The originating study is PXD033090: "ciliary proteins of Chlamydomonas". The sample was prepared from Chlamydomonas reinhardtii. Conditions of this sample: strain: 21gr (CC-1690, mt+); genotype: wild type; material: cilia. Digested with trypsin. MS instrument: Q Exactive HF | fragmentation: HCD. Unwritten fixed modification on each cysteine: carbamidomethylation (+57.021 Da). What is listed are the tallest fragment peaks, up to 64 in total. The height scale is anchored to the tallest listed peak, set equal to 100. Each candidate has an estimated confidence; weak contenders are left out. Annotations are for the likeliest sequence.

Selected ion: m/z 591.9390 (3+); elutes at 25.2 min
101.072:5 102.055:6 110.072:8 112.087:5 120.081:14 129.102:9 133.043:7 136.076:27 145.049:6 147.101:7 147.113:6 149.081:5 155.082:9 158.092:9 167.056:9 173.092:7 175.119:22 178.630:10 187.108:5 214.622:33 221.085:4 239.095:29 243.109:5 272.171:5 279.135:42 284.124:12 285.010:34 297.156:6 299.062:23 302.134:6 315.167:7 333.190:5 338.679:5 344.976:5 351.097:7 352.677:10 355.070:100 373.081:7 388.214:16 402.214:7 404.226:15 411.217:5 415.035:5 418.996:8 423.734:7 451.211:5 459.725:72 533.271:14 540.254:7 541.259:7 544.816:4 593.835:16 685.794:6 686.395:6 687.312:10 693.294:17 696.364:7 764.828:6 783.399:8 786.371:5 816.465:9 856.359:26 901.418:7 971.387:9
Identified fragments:
175.119	y(1) +R
333.190	y(3) +SA
404.226	y(4) +A
533.271	y(5) +E
693.294	y(6) +C
856.359	y(7) +Y
971.387	y(8) +D
214.622	b(3)++ +RRD
352.677	b(5)++ +EF
402.214	b(6)++ +V
459.725	b(7)++ +D
541.259	b(8)++ +Y
685.794	b(10)++ +CE
764.828	b(12)++ +AS
158.092	y(1)-NH3
540.254	b(4)-NH3
687.312	b(5)-NH3
901.418	b(7)-NH3
451.211	b(7)-NH3++
102.055	imm. E
112.087	imm. R-NH3
120.081	imm. F
133.043	imm. C(cam)
136.076	imm. Y
Likeliest peptide: RRDEFVDYCEASAR, probability 99%
Formula: C73H112N24O26S; Monoisotopic mass: 1772.7900 Da; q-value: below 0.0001; Source protein: Uncharacterized protein (CHLRE_12g498200v5, A8JGK2); Location: 131-144; Order taken from the database: R1-D3, E4-F5